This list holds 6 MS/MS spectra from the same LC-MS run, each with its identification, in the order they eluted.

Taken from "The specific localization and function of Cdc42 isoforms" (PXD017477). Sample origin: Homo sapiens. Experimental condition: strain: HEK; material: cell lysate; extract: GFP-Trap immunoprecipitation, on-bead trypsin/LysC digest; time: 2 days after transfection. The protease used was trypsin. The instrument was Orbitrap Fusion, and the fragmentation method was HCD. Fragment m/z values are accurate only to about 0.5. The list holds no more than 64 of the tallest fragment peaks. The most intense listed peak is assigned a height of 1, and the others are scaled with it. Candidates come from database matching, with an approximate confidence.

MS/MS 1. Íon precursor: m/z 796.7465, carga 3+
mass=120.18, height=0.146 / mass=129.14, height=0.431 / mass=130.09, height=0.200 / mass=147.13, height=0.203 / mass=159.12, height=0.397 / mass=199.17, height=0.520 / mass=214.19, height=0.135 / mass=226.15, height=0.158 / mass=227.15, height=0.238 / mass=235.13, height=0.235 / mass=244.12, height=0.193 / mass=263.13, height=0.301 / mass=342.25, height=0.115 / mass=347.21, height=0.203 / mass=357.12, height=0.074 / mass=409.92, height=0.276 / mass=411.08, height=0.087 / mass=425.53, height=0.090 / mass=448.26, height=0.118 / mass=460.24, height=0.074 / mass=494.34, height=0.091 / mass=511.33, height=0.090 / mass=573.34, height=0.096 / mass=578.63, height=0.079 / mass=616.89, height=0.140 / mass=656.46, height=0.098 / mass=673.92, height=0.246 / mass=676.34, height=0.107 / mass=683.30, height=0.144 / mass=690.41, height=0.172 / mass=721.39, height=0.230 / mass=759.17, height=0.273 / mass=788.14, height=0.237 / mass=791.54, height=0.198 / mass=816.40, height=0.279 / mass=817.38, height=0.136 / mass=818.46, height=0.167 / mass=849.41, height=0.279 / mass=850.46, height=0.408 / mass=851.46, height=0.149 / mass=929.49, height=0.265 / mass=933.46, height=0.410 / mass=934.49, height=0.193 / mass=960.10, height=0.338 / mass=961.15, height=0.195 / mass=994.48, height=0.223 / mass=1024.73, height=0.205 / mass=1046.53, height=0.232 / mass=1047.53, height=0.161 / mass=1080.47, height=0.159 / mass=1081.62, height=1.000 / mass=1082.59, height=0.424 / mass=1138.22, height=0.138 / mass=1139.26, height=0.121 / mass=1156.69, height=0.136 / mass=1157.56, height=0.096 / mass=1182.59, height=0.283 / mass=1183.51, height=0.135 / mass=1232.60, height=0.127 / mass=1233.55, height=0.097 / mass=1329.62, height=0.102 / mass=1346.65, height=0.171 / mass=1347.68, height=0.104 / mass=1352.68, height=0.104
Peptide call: ILDKCNEIINWLDKNQTAEK, probability 90%
Peaks accounted for:
mass=120.18, height=0.146 [?] / mass=129.14, height=0.431 [y1-H2O] / mass=130.09, height=0.200 [?] / mass=147.13, height=0.203 [y1] / mass=159.12, height=0.397 [immonium W] / mass=199.17, height=0.520 [a2] / mass=214.19, height=0.135 [?] / mass=226.15, height=0.158 [?] / mass=227.15, height=0.238 [b2] / mass=235.13, height=0.235 [?] / mass=244.12, height=0.193 [?] / mass=263.13, height=0.301 [?] / mass=342.25, height=0.115 [b3] / mass=347.21, height=0.203 [y3] / mass=357.12, height=0.074 [?] / mass=409.92, height=0.276 [y7++] / mass=411.08, height=0.087 [?] / mass=425.53, height=0.090 [?] / mass=448.26, height=0.118 [y4] / mass=460.24, height=0.074 [?] / mass=494.34, height=0.091 [?] / mass=511.33, height=0.090 [?] / mass=573.34, height=0.096 [b5] / mass=578.63, height=0.079 [b10++] / mass=616.89, height=0.140 [y10++] / mass=656.46, height=0.098 [?] / mass=673.92, height=0.246 [y11++] / mass=676.34, height=0.107 [?] / mass=683.30, height=0.144 [y17+++] / mass=690.41, height=0.172 [y6] / mass=721.39, height=0.230 [y12-H2O++ or y18+++] / mass=759.17, height=0.273 [y19+++] / mass=788.14, height=0.237 [?] / mass=791.54, height=0.198 [?] / mass=816.40, height=0.279 [b7] / mass=817.38, height=0.136 [b7 M+1] / mass=818.46, height=0.167 [y7] / mass=849.41, height=0.279 [?] / mass=850.46, height=0.408 [?] / mass=851.46, height=0.149 [?] / mass=929.49, height=0.265 [b8] / mass=933.46, height=0.410 [y8] / mass=934.49, height=0.193 [y8 M+1] / mass=960.10, height=0.338 [y16++] / mass=961.15, height=0.195 [?] / mass=994.48, height=0.223 [?] / mass=1024.73, height=0.205 [?] / mass=1046.53, height=0.232 [y9] / mass=1047.53, height=0.161 [y9 M+1] / mass=1080.47, height=0.159 [?] / mass=1081.62, height=1.000 [y18++] / mass=1082.59, height=0.424 [?] / mass=1138.22, height=0.138 [y19++] / mass=1139.26, height=0.121 [?] / mass=1156.69, height=0.136 [b10] / mass=1157.56, height=0.096 [b10 M+1] / mass=1182.59, height=0.283 [?] / mass=1183.51, height=0.135 [?] / mass=1232.60, height=0.127 [y10] / mass=1233.55, height=0.097 [y10 M+1] / mass=1329.62, height=0.102 [y11-NH3] / mass=1346.65, height=0.171 [y11] / mass=1347.68, height=0.104 [y11 M+1] / mass=1352.68, height=0.104 [?]

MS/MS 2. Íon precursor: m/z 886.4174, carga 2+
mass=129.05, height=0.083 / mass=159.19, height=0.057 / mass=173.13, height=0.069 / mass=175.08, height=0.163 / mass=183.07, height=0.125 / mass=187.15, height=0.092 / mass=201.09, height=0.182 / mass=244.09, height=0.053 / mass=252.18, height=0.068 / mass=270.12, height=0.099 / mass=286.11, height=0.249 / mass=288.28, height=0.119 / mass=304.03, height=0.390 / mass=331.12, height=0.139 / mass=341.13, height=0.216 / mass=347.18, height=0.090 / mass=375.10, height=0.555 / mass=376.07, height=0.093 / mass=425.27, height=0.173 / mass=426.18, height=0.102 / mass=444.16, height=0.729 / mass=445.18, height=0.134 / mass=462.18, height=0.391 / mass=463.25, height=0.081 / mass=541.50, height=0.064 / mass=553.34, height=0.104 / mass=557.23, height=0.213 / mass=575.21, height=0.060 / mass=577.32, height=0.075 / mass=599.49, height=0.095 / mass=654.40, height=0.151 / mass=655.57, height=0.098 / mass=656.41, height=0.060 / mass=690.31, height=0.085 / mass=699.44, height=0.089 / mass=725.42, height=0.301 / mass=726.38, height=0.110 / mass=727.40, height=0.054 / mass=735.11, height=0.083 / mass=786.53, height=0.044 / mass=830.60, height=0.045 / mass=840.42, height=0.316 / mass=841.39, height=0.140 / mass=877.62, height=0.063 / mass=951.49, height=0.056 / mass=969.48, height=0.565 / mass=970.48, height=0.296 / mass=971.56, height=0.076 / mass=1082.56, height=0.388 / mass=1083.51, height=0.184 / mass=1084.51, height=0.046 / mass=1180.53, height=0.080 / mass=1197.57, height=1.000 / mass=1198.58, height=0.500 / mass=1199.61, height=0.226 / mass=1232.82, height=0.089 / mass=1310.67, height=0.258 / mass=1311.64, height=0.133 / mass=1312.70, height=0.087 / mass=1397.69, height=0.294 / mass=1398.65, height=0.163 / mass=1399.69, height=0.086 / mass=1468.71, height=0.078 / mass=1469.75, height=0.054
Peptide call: [+42.0106]-ASCASIDIEDATQHLR, probability 90%
Peaks accounted for:
mass=129.05, height=0.083 [?] / mass=159.19, height=0.057 [?] / mass=173.13, height=0.069 [a2] / mass=175.08, height=0.163 [y1] / mass=183.07, height=0.125 [b2-H2O] / mass=187.15, height=0.092 [?] / mass=201.09, height=0.182 [b2] / mass=244.09, height=0.053 [?] / mass=252.18, height=0.068 [?] / mass=270.12, height=0.099 [y2-H2O] / mass=286.11, height=0.249 [b3-H2O] / mass=288.28, height=0.119 [y2] / mass=304.03, height=0.390 [b3] / mass=331.12, height=0.139 [?] / mass=341.13, height=0.216 [?] / mass=347.18, height=0.090 [a4] / mass=375.10, height=0.555 [b4] / mass=376.07, height=0.093 [b4 M+1] / mass=425.27, height=0.173 [y3] / mass=426.18, height=0.102 [?] / mass=444.16, height=0.729 [b5-H2O] / mass=445.18, height=0.134 [b5-H2O M+1] / mass=462.18, height=0.391 [b5] / mass=463.25, height=0.081 [b5 M+1] / mass=541.50, height=0.064 [?] / mass=553.34, height=0.104 [y4] / mass=557.23, height=0.213 [b6-H2O] / mass=575.21, height=0.060 [b6] / mass=577.32, height=0.075 [?] / mass=599.49, height=0.095 [y10++] / mass=654.40, height=0.151 [y5] / mass=655.57, height=0.098 [?] / mass=656.41, height=0.060 [?] / mass=690.31, height=0.085 [b7] / mass=699.44, height=0.089 [y12++] / mass=725.42, height=0.301 [y6] / mass=726.38, height=0.110 [y6 M+1] / mass=727.40, height=0.054 [?] / mass=735.11, height=0.083 [y13++] / mass=786.53, height=0.044 [y14++] / mass=830.60, height=0.045 [?] / mass=840.42, height=0.316 [y7] / mass=841.39, height=0.140 [y7 M+1] / mass=877.62, height=0.063 [p-H2O++] / mass=951.49, height=0.056 [y8-H2O] / mass=969.48, height=0.565 [y8] / mass=970.48, height=0.296 [y8 M+1] / mass=971.56, height=0.076 [?] / mass=1082.56, height=0.388 [y9] / mass=1083.51, height=0.184 [y9 M+1] / mass=1084.51, height=0.046 [?] / mass=1180.53, height=0.080 [y10-NH3] / mass=1197.57, height=1.000 [y10] / mass=1198.58, height=0.500 [y10 M+1] / mass=1199.61, height=0.226 [?] / mass=1232.82, height=0.089 [?] / mass=1310.67, height=0.258 [y11] / mass=1311.64, height=0.133 [y11 M+1] / mass=1312.70, height=0.087 [?] / mass=1397.69, height=0.294 [y12] / mass=1398.65, height=0.163 [y12 M+1] / mass=1399.69, height=0.086 [?] / mass=1468.71, height=0.078 [y13] / mass=1469.75, height=0.054 [y13 M+1]

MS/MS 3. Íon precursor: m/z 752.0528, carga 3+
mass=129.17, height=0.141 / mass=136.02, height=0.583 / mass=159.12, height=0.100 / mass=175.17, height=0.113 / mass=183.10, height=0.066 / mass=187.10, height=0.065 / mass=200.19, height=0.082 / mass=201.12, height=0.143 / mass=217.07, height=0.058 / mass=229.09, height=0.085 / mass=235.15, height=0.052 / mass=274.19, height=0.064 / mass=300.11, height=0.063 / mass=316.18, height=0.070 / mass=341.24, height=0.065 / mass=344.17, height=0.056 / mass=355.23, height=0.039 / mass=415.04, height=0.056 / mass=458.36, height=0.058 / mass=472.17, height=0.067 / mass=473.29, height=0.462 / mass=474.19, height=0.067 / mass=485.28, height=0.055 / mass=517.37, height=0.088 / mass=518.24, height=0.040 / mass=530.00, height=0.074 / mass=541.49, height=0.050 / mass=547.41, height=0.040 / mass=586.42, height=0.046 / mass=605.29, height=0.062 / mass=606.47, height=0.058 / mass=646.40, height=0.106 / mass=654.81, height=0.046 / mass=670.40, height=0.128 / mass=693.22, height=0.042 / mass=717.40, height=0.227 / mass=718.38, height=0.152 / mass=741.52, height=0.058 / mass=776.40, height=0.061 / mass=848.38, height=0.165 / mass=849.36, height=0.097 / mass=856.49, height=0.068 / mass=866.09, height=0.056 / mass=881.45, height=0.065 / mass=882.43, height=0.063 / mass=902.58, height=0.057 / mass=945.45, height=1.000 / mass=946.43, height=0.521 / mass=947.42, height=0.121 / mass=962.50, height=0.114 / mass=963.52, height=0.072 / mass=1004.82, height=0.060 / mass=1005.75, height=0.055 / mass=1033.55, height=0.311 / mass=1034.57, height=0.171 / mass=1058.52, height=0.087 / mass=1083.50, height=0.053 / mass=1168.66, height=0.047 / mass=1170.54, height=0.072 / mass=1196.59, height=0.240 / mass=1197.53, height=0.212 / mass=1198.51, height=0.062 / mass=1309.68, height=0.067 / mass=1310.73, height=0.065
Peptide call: KVISLEYEAYLPMAENEVR, probability 99%
Calculated mass: 2253.1351 Da
Error: +0.6 ppm
Bond coverage: 12 of 18
Peaks accounted for:
mass=129.17, height=0.141 [?] / mass=136.02, height=0.583 [immonium Y] / mass=159.12, height=0.100 [?] / mass=175.17, height=0.113 [y1] / mass=183.10, height=0.066 [?] / mass=187.10, height=0.065 [?] / mass=200.19, height=0.082 [a2] / mass=201.12, height=0.143 [?] / mass=217.07, height=0.058 [?] / mass=229.09, height=0.085 [?] / mass=235.15, height=0.052 [?] / mass=274.19, height=0.064 [y2] / mass=300.11, height=0.063 [?] / mass=316.18, height=0.070 [?] / mass=341.24, height=0.065 [b3] / mass=344.17, height=0.056 [?] / mass=355.23, height=0.039 [?] / mass=415.04, height=0.056 [?] / mass=458.36, height=0.058 [?] / mass=472.17, height=0.067 [?] / mass=473.29, height=0.462 [y8++] / mass=474.19, height=0.067 [?] / mass=485.28, height=0.055 [?] / mass=517.37, height=0.088 [b9++ or y4] / mass=518.24, height=0.040 [?] / mass=530.00, height=0.074 [y9++] / mass=541.49, height=0.050 [b5] / mass=547.41, height=0.040 [?] / mass=586.42, height=0.046 [?] / mass=605.29, height=0.062 [?] / mass=606.47, height=0.058 [?] / mass=646.40, height=0.106 [y5] / mass=654.81, height=0.046 [?] / mass=670.40, height=0.128 [b6] / mass=693.22, height=0.042 [?] / mass=717.40, height=0.227 [y6] / mass=718.38, height=0.152 [?] / mass=741.52, height=0.058 [?] / mass=776.40, height=0.061 [?] / mass=848.38, height=0.165 [y7] / mass=849.36, height=0.097 [y7 M+1] / mass=856.49, height=0.068 [?] / mass=866.09, height=0.056 [?] / mass=881.45, height=0.065 [?] / mass=882.43, height=0.063 [?] / mass=902.58, height=0.057 [?] / mass=945.45, height=1.000 [y8] / mass=946.43, height=0.521 [y8 M+1] / mass=947.42, height=0.121 [?] / mass=962.50, height=0.114 [b8] / mass=963.52, height=0.072 [b8 M+1] / mass=1004.82, height=0.060 [?] / mass=1005.75, height=0.055 [?] / mass=1033.55, height=0.311 [b9] / mass=1034.57, height=0.171 [b9 M+1] / mass=1058.52, height=0.087 [y9] / mass=1083.50, height=0.053 [?] / mass=1168.66, height=0.047 [?] / mass=1170.54, height=0.072 [?] / mass=1196.59, height=0.240 [b10] / mass=1197.53, height=0.212 [b10 M+1] / mass=1198.51, height=0.062 [?] / mass=1309.68, height=0.067 [b11] / mass=1310.73, height=0.065 [b11 M+1]

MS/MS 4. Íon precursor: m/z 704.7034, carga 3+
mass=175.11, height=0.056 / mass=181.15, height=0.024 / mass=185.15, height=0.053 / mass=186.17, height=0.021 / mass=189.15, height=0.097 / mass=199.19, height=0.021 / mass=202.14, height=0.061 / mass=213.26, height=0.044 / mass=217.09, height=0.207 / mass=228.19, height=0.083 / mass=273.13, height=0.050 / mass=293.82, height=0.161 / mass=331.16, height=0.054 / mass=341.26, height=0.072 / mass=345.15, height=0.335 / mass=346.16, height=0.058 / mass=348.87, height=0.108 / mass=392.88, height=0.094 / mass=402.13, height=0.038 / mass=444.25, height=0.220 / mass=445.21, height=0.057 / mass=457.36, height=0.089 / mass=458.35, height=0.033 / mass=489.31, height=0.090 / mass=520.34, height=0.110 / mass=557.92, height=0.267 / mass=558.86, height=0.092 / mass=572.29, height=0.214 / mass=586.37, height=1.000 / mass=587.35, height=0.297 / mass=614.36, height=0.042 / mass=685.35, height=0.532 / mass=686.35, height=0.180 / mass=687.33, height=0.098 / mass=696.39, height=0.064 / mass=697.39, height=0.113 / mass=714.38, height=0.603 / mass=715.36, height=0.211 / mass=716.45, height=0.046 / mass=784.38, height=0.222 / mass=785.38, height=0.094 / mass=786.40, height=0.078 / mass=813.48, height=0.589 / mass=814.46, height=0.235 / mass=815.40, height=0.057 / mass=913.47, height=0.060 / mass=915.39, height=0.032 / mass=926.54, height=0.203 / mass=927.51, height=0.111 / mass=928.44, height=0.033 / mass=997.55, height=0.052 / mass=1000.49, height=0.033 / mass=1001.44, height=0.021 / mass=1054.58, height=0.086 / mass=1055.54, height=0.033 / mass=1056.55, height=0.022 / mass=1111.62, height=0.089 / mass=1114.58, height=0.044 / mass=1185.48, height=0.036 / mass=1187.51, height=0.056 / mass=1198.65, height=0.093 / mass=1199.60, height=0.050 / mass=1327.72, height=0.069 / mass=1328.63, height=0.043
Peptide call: VGPSAMRLEDEAAAQALIGGR, probability 90%
Calculated mass: 2111.0793 Da
Error: +4.3 ppm
Bond coverage: 7 of 20
Peaks accounted for:
mass=175.11, height=0.056 [y1] / mass=181.15, height=0.024 [?] / mass=185.15, height=0.053 [?] / mass=186.17, height=0.021 [?] / mass=189.15, height=0.097 [?] / mass=199.19, height=0.021 [?] / mass=202.14, height=0.061 [?] / mass=213.26, height=0.044 [?] / mass=217.09, height=0.207 [?] / mass=228.19, height=0.083 [?] / mass=273.13, height=0.050 [?] / mass=293.82, height=0.161 [y6++] / mass=331.16, height=0.054 [?] / mass=341.26, height=0.072 [b4] / mass=345.15, height=0.335 [?] / mass=346.16, height=0.058 [?] / mass=348.87, height=0.108 [?] / mass=392.88, height=0.094 [?] / mass=402.13, height=0.038 [y4] / mass=444.25, height=0.220 [?] / mass=445.21, height=0.057 [?] / mass=457.36, height=0.089 [?] / mass=458.35, height=0.033 [?] / mass=489.31, height=0.090 [?] / mass=520.34, height=0.110 [?] / mass=557.92, height=0.267 [?] / mass=558.86, height=0.092 [?] / mass=572.29, height=0.214 [?] / mass=586.37, height=1.000 [y6] / mass=587.35, height=0.297 [y6 M+1] / mass=614.36, height=0.042 [?] / mass=685.35, height=0.532 [?] / mass=686.35, height=0.180 [?] / mass=687.33, height=0.098 [?] / mass=696.39, height=0.064 [y7-H2O] / mass=697.39, height=0.113 [y7-NH3] / mass=714.38, height=0.603 [y7] / mass=715.36, height=0.211 [y7 M+1] / mass=716.45, height=0.046 [?] / mass=784.38, height=0.222 [a8] / mass=785.38, height=0.094 [?] / mass=786.40, height=0.078 [?] / mass=813.48, height=0.589 [?] / mass=814.46, height=0.235 [?] / mass=815.40, height=0.057 [?] / mass=913.47, height=0.060 [a9] / mass=915.39, height=0.032 [?] / mass=926.54, height=0.203 [?] / mass=927.51, height=0.111 [?] / mass=928.44, height=0.033 [?] / mass=997.55, height=0.052 [?] / mass=1000.49, height=0.033 [?] / mass=1001.44, height=0.021 [?] / mass=1054.58, height=0.086 [?] / mass=1055.54, height=0.033 [?] / mass=1056.55, height=0.022 [?] / mass=1111.62, height=0.089 [?] / mass=1114.58, height=0.044 [?] / mass=1185.48, height=0.036 [b11] / mass=1187.51, height=0.056 [?] / mass=1198.65, height=0.093 [?] / mass=1199.60, height=0.050 [?] / mass=1327.72, height=0.069 [b13] / mass=1328.63, height=0.043 [b13 M+1]

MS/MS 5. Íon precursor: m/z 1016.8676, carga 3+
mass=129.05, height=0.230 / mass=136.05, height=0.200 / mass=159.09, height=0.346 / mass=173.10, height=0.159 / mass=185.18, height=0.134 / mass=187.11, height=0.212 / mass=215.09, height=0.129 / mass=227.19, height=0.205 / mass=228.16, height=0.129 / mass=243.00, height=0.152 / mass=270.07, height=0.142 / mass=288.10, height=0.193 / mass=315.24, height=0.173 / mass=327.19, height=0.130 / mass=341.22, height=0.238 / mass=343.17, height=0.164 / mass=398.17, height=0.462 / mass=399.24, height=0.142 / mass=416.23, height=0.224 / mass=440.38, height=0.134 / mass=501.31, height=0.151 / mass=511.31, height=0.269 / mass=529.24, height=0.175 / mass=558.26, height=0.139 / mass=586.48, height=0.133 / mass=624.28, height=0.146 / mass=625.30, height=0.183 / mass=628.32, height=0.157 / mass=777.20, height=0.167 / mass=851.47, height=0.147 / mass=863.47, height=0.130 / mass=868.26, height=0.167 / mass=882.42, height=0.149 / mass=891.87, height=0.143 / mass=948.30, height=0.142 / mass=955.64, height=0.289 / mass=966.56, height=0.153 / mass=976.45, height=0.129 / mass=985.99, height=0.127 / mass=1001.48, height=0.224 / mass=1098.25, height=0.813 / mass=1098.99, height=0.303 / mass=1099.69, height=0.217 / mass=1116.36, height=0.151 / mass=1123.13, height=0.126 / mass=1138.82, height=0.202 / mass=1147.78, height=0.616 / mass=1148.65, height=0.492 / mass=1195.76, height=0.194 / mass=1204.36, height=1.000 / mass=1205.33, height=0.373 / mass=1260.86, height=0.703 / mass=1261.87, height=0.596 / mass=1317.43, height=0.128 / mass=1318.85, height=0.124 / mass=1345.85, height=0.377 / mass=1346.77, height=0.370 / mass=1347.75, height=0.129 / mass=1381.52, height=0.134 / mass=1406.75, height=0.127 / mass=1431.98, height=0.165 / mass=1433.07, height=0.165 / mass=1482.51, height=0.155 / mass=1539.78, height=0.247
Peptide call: SVTAGIIIVGDEILKGHTQDTNTFFLCR, probability 90%
Peaks accounted for:
mass=129.05, height=0.230 [?] / mass=136.05, height=0.200 [?] / mass=159.09, height=0.346 [a2] / mass=173.10, height=0.159 [?] / mass=185.18, height=0.134 [?] / mass=187.11, height=0.212 [b2] / mass=215.09, height=0.129 [?] / mass=227.19, height=0.205 [?] / mass=228.16, height=0.129 [?] / mass=243.00, height=0.152 [?] / mass=270.07, height=0.142 [b3-H2O or y4++] / mass=288.10, height=0.193 [b3] / mass=315.24, height=0.173 [?] / mass=327.19, height=0.130 [?] / mass=341.22, height=0.238 [b4-H2O] / mass=343.17, height=0.164 [y5++] / mass=398.17, height=0.462 [b5-H2O] / mass=399.24, height=0.142 [b5-H2O M+1] / mass=416.23, height=0.224 [b5] / mass=440.38, height=0.134 [?] / mass=501.31, height=0.151 [a6 or y8++] / mass=511.31, height=0.269 [b6-H2O] / mass=529.24, height=0.175 [b6] / mass=558.26, height=0.139 [?] / mass=586.48, height=0.133 [?] / mass=624.28, height=0.146 [?] / mass=625.30, height=0.183 [?] / mass=628.32, height=0.157 [?] / mass=777.20, height=0.167 [?] / mass=851.47, height=0.147 [?] / mass=863.47, height=0.130 [?] / mass=868.26, height=0.167 [?] / mass=882.42, height=0.149 [?] / mass=891.87, height=0.143 [?] / mass=948.30, height=0.142 [?] / mass=955.64, height=0.289 [?] / mass=966.56, height=0.153 [?] / mass=976.45, height=0.129 [?] / mass=985.99, height=0.127 [?] / mass=1001.48, height=0.224 [y8] / mass=1098.25, height=0.813 [y19++] / mass=1098.99, height=0.303 [?] / mass=1099.69, height=0.217 [?] / mass=1116.36, height=0.151 [?] / mass=1123.13, height=0.126 [b22-H2O++] / mass=1138.82, height=0.202 [y20-H2O++] / mass=1147.78, height=0.616 [y20++] / mass=1148.65, height=0.492 [?] / mass=1195.76, height=0.194 [?] / mass=1204.36, height=1.000 [y21++] / mass=1205.33, height=0.373 [?] / mass=1260.86, height=0.703 [y22++] / mass=1261.87, height=0.596 [?] / mass=1317.43, height=0.128 [y23++] / mass=1318.85, height=0.124 [?] / mass=1345.85, height=0.377 [y24++] / mass=1346.77, height=0.370 [?] / mass=1347.75, height=0.129 [?] / mass=1381.52, height=0.134 [y25++] / mass=1406.75, height=0.127 [?] / mass=1431.98, height=0.165 [y26++] / mass=1433.07, height=0.165 [?] / mass=1482.51, height=0.155 [?] / mass=1539.78, height=0.247 [y13]

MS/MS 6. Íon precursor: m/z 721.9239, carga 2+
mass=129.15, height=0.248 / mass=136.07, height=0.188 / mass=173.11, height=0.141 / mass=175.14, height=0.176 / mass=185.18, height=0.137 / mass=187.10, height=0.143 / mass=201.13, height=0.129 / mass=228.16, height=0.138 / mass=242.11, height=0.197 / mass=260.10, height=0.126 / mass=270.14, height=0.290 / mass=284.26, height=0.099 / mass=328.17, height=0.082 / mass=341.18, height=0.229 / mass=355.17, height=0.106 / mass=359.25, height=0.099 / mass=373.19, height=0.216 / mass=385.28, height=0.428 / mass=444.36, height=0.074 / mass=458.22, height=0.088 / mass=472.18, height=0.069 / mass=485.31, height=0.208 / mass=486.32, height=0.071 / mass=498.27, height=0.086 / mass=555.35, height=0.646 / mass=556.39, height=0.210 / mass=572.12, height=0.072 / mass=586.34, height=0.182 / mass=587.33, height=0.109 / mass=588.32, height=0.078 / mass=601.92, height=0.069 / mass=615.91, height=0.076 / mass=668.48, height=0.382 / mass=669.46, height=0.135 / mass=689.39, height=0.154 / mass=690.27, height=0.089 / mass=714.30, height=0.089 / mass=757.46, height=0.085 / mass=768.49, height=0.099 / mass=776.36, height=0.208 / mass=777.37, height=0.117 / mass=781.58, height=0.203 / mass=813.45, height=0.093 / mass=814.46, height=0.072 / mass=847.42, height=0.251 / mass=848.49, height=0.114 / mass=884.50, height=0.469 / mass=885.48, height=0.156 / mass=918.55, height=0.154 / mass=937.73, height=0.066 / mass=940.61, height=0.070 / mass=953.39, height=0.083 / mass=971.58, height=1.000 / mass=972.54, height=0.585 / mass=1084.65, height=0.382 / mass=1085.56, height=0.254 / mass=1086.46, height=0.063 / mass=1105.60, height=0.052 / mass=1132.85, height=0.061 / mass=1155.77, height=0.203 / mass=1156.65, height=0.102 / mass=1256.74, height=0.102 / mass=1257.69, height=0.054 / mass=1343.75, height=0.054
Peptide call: VSTALSCLLGLPLR, probability 90%
Peaks accounted for:
mass=129.15, height=0.248 [?] / mass=136.07, height=0.188 [?] / mass=173.11, height=0.141 [?] / mass=175.14, height=0.176 [y1] / mass=185.18, height=0.137 [?] / mass=187.10, height=0.143 [b2] / mass=201.13, height=0.129 [?] / mass=228.16, height=0.138 [?] / mass=242.11, height=0.197 [?] / mass=260.10, height=0.126 [a3] / mass=270.14, height=0.290 [b3-H2O] / mass=284.26, height=0.099 [?] / mass=328.17, height=0.082 [?] / mass=341.18, height=0.229 [b4-H2O] / mass=355.17, height=0.106 [?] / mass=359.25, height=0.099 [b4] / mass=373.19, height=0.216 [?] / mass=385.28, height=0.428 [y3] / mass=444.36, height=0.074 [a5] / mass=458.22, height=0.088 [?] / mass=472.18, height=0.069 [b5] / mass=485.31, height=0.208 [?] / mass=486.32, height=0.071 [?] / mass=498.27, height=0.086 [y4] / mass=555.35, height=0.646 [y5] / mass=556.39, height=0.210 [y5 M+1] / mass=572.12, height=0.072 [?] / mass=586.34, height=0.182 [?] / mass=587.33, height=0.109 [?] / mass=588.32, height=0.078 [?] / mass=601.92, height=0.069 [?] / mass=615.91, height=0.076 [?] / mass=668.48, height=0.382 [y6] / mass=669.46, height=0.135 [y6 M+1] / mass=689.39, height=0.154 [?] / mass=690.27, height=0.089 [?] / mass=714.30, height=0.089 [?] / mass=757.46, height=0.085 [b8-H2O] / mass=768.49, height=0.099 [?] / mass=776.36, height=0.208 [?] / mass=777.37, height=0.117 [?] / mass=781.58, height=0.203 [y7] / mass=813.45, height=0.093 [?] / mass=814.46, height=0.072 [?] / mass=847.42, height=0.251 [?] / mass=848.49, height=0.114 [?] / mass=884.50, height=0.469 [y8] / mass=885.48, height=0.156 [y8 M+1] / mass=918.55, height=0.154 [?] / mass=937.73, height=0.066 [?] / mass=940.61, height=0.070 [?] / mass=953.39, height=0.083 [?] / mass=971.58, height=1.000 [y9] / mass=972.54, height=0.585 [y9 M+1] / mass=1084.65, height=0.382 [y10] / mass=1085.56, height=0.254 [y10 M+1] / mass=1086.46, height=0.063 [?] / mass=1105.60, height=0.052 [?] / mass=1132.85, height=0.061 [?] / mass=1155.77, height=0.203 [y11] / mass=1156.65, height=0.102 [y11 M+1] / mass=1256.74, height=0.102 [y12] / mass=1257.69, height=0.054 [y12 M+1] / mass=1343.75, height=0.054 [y13]